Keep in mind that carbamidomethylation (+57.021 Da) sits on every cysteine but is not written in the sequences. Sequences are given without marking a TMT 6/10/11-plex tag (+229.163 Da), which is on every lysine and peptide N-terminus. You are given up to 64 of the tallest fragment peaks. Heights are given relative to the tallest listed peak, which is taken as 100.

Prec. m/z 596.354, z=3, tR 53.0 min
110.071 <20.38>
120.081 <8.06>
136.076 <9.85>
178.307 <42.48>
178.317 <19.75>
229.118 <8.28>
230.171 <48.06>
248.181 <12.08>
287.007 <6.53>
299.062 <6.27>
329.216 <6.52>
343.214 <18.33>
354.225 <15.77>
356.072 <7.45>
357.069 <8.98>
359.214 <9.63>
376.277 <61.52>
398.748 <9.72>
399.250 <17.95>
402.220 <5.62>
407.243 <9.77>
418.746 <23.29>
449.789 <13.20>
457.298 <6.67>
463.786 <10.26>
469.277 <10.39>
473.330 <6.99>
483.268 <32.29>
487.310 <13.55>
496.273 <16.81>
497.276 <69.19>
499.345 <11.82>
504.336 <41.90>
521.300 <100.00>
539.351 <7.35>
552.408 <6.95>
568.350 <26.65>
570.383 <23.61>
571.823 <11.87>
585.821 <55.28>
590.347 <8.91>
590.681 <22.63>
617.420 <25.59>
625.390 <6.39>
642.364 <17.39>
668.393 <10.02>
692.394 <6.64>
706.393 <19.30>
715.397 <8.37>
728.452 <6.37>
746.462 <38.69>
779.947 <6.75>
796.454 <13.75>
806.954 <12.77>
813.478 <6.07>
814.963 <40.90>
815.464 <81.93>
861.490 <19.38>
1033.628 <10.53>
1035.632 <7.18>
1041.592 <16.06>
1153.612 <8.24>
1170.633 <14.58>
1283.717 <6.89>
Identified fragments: 376.277 is y1 | 504.336 is y2 | 617.420 is y3 | 746.462 is y4 | 861.490 is y5 | 343.214 is b4++ | 813.478 is b5 | 407.243 is b5++ | 463.786 is b6++ | 1041.592 is b7 | 521.300 is b7++ | 1170.633 is b8 | 585.821 is b8++ | 1283.717 is b9 | 642.364 is b9++ | 706.393 is b10++ | 487.310 is y2-NH3 | 728.452 is y4-H2O | 539.351 is b3-NH3 | 668.393 is b4-NH3 | 796.454 is b5-NH3 | 1153.612 is b8-NH3 | 590.347 is parent-H2O+++ | 590.681 is parent-NH3+++ | 229.118 is internal VE | 230.171 is cleaved tag
Best match: ARVEQLDELQK - 0.99
Mods: only the fixed ones
Elemental formula: C72[13C]8H137N19[15N]2O24
Theoretical neutral mass: 1786.0354 Da
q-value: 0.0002
Residues whose order the peaks leave open: A1-E4

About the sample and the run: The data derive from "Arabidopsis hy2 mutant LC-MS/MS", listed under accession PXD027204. Source organism: Arabidopsis thaliana. Experimental condition: strain: Col-4; material: seedlings; genotype: wild type; medium: half-strength Murashige and Skoog, 1% sucrose, agar; fraction: 5. The digesting enzyme was trypsin. These are HCD spectra acquired on Orbitrap Fusion Lumos.